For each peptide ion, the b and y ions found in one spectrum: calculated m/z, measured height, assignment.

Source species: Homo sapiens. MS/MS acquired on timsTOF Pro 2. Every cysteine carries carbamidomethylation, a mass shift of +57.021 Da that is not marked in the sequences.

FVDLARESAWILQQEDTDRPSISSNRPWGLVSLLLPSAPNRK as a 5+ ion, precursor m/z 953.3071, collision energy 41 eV
385.22 [83] [y7++] | 441.76 [60] [y8++] | 495.26 [30] [b9++] | 514.31 [64] [y4+] | 554.85 [23] [y10++] | 585.35 [44] [y5+] | 588.30 [50] [b10++] | 672.38 [44] [y6+] |
701.38 [63] [b12++] | 769.43 [100] [y7+] | 882.52 [21] [y8+] | 989.51 [35] [b9+] | 1108.68 [24] [y10+] | 1175.58 [43] [b10+] | 1195.72 [46] [y11+]

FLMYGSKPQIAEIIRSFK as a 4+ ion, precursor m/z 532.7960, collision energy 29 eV
294.18 [73] [y2+] | 537.31 [48] [y4+] | 650.40 [78] [y5+] | 651.38 [56] [y11++] | 763.48 [63] [y6+] | 787.46 [75] [y14++] | 868.99 [100] [y15++] | 892.53 [56] [y7+] |
963.56 [25] [y8+] | 1076.65 [64] [y9+] | 1301.76 [54] [y11+]

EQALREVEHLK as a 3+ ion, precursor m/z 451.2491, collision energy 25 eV
260.20 [63] [y2+] | 313.19 [86] [y5++] | 397.26 [38] [y3+] | 455.76 [78] [y7++] | 512.30 [51] [y8++] | 526.30 [47] [y4+] | 547.82 [100] [y9++] | 611.85 [68] [y10++] |
625.37 [48] [y5+] | 754.41 [53] [y6+] | 826.44 [26] [b7+] | 1205.63 [5] [b10+]

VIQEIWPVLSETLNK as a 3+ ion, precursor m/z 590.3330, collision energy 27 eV
470.26 [46] [b4+] | 475.29 [100] [y4+] | 500.79 [77] [y9++] | 583.34 [46] [b5+] | 691.36 [73] [y6+] | 769.42 [59] [b6+] | 804.45 [76] [y7+] | 965.55 [64] [b8+] |
1000.57 [87] [y9+]